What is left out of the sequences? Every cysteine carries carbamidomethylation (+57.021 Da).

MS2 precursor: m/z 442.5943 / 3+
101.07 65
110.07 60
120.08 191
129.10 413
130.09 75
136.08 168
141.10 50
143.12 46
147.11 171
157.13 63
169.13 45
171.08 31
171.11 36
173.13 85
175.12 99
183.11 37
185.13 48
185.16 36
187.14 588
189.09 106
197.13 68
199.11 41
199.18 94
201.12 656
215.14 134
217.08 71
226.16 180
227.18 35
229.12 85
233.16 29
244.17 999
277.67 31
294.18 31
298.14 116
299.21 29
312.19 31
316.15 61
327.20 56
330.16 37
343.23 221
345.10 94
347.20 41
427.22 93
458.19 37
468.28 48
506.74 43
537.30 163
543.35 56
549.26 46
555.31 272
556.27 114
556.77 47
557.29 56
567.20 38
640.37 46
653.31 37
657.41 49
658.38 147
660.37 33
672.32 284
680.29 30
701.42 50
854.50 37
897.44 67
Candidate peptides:
#1 DIKPTLDTVVPK - 0.99
PTMs: none | Calculated monoisotopic mass: 1324.7602 Da | Cleavages seen: 7 of 11 | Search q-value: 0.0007 | Source protein: Major facilitator superfamily (MFS) profile domain-containing protein (SMACR_01480, A0A8S8ZND5) | Location: 20-31 | Protein's organism: Sordaria macrospora | Measured neutral mass: 1324.761 Da | Termini: one end was not made by the enzyme | Residues whose order the peaks leave open: D1-I2, K3-T5, T8-V9
Interpreted peaks: y1-H2O 129.10; y1-NH3 130.09; y1 147.11; a2 201.12; y2-H2O 226.16; b2 229.12; y2 244.17; int PTL-H2O 294.18; int DTV-H2O 298.14; int PTL 312.19; int DTV 316.15; int KPT 327.20; int TLD 330.16; y3 343.23; int PTLD 427.22; b5-H2O 537.30; y5 543.35; b5 555.31; y6-H2O 640.37; y6 658.38; y8-H2O 854.50

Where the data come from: organism=Sordaria macrospora. Experimental condition: material: mycelium; medium: biomalt maize medium (BMM), liquid; time: 3 days growth; extract: anti-TagRFP-T pulldown, in-gel tryptic digest. Cleaved with trypsin. The instrument in this experiment was Q Exactive HF. Charge deconvolution was applied to those fragments whose charge was readable.